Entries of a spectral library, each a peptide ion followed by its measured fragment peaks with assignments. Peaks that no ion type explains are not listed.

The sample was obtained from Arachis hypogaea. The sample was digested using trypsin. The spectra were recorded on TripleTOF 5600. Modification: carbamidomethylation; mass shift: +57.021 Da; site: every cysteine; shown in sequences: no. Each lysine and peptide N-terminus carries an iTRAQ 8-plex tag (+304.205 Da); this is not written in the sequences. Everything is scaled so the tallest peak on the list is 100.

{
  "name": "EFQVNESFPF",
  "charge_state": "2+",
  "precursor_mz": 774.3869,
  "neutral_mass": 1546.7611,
  "MZ": [263.139,709.384,1138.571,808.453,1285.635,434.259,1267.631,922.508,1023.546,1051.542],
  "intensity": [100,25,21,19,17,15,12,5,4,4],
  "ion": ["y2","b3","b7","b4","b8","b1","b8-18","b5","a6","b6"]
}
Probability correct: 99%

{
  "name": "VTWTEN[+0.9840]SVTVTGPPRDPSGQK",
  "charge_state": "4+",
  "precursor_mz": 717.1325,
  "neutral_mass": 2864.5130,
  "MZ": [1443.763,1285.696,1123.562,1342.719,404.280,1643.897,921.516,691.397,1323.672,774.436,673.392,1036.543,820.489,663.410,771.927,1188.646,487.313,1222.648],
  "intensity": [100,65,53,50,42,38,30,30,24,24,23,21,21,19,19,17,15,15],
  "ion": ["y11","y9","b7","y10","b1","y13","b5","b3","b9","b4-18","b3-18","b6","y5","a3","y12^2+","y8","b2-18","b8"]
}
Probability correct: 95%